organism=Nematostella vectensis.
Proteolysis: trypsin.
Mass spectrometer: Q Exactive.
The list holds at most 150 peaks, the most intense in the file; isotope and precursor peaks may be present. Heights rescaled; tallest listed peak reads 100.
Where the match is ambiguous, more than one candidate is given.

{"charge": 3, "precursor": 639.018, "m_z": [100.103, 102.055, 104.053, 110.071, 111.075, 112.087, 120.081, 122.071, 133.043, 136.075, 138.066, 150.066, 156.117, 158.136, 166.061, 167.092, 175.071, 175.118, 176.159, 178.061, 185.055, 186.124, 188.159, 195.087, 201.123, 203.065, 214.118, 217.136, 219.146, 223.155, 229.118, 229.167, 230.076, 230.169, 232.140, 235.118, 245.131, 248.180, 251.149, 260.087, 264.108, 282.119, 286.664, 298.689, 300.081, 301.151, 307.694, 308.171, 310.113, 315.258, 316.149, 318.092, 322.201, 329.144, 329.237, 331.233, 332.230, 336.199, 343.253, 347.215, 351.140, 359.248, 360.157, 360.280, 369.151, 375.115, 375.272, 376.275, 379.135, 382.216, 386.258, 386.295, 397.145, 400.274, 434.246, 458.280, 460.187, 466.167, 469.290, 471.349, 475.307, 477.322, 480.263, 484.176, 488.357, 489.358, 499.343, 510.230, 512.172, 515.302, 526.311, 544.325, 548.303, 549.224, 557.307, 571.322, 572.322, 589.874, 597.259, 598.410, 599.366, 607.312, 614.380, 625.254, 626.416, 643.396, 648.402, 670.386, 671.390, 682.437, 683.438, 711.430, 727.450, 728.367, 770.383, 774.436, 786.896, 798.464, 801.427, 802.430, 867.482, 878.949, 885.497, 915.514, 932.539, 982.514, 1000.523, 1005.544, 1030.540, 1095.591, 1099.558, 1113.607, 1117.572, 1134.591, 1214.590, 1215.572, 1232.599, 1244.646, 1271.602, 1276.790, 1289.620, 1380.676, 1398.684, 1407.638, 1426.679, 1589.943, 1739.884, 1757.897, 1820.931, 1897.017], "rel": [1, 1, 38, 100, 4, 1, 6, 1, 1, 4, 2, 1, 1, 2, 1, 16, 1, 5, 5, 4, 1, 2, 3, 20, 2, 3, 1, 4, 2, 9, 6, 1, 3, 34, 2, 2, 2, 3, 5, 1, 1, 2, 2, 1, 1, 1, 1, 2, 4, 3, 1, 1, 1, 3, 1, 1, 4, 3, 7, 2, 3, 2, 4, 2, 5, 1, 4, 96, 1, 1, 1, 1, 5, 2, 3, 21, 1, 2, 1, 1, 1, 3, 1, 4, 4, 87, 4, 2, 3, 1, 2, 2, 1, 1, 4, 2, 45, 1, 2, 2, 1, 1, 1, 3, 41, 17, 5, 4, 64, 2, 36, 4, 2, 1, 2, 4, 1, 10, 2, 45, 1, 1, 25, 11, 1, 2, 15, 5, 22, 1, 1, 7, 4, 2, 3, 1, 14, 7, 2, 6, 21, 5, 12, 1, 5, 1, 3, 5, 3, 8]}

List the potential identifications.
(+229.16)-LDNVMLDSDGHIK(+229.16), probability 99%

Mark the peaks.
110.07	imm. H
376.28	y1
489.36	y2
671.39	b4
802.43	b5
572.32	b3
626.42	y3
104.05	imm. M
683.44	y4
230.17	intact tag
885.50	y6
1030.54	b7
1289.62	b10
458.28	b2
195.09	internal GH
643.40	a4
167.09	internal GH-CO
1000.52	y7
1232.60	b9
1398.68	a11
915.51	b6
798.46	y5
223.16	internal HI-CO
1113.61	y8
343.25	b1
1244.65	y9
229.12	internal LD
397.15	internal SDGH
251.15	internal HI
1426.68	b11
360.16	internal MLD
310.11	internal DGH
111.08	imm. H 13C
217.14	internal ML-CO
1117.57	b8
774.44	a5
557.31	y8 2+
329.14	internal DNV
315.26	a1
230.08	internal DN
1214.59	b9-H2O
203.07	internal DS
434.25	y6-H2O 2+
308.17	internal GHI
544.33	a3
359.25	y1-NH3
982.51	y7-H2O
201.12	internal LD-CO
770.38	b12 2+
245.13	internal ML
1271.60	b10-H2O
186.12	internal NV-CO
1215.57	b9-NH3
300.08	internal DSD-H2O
260.09	internal SDG
1095.59	y8-H2O
185.06	internal DS-H2O
175.07	internal DS-CO
214.12	internal NV
867.48	y6-H2O
548.30	y8-H2O 2+
316.15	internal LDS
786.90	y12 2+
460.19	internal DNVM
1099.56	b8-H2O
471.35	y2-H2O
318.09	internal DSD
375.12	internal DSDG